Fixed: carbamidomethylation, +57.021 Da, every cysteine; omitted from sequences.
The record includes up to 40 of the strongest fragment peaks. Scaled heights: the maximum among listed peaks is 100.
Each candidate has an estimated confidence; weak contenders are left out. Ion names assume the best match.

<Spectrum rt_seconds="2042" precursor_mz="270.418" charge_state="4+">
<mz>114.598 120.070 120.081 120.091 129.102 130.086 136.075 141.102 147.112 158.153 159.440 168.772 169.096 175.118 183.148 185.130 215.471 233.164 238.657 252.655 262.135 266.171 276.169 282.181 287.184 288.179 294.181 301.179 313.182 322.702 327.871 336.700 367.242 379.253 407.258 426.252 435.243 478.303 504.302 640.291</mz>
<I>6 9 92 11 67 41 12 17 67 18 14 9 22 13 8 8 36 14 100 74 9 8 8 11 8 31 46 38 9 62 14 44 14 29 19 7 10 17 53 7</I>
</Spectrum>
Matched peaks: imm F at 120.081; y1-H2O at 129.102; y1-NH3 at 130.086; PA-CO internal at 141.102; y1 at 147.112; b4^3+ at 168.772; PA internal at 169.096; b3-H2O^2+ at 175.118; a2 at 183.148; AL internal at 185.130; b4^2+ at 252.655; y2-H2O at 276.169; PAL internal at 282.181; y5^2+ at 288.179; y2 at 294.181; b5^2+ at 301.179; y8^3+ at 327.871; b6^2+ at 336.700; b3 at 367.242; y3 at 407.258; y7-NH3^2+ at 426.252; y4 at 478.303; b4 at 504.302
Match: PLRHPALFK 0.99
Mods: none; Calculated mass: 1077.6447 Da; Intensity explained: 66%; Bond coverage: 7 of 8; Termini: one end was not made by the enzyme; Order taken from the database: L2-R3

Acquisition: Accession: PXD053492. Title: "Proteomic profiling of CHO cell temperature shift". In terms of species, the sample is from Cricetulus griseus. Recorded for this sample: strain: CHO-K1 (monoclonal antibody producing); material: cells; medium: SFM-II; treatment: temperature shift to 31 °C. The peptides come from proteins digested with trypsin. MS/MS on Orbitrap Eclipse, fragmentation by HCD.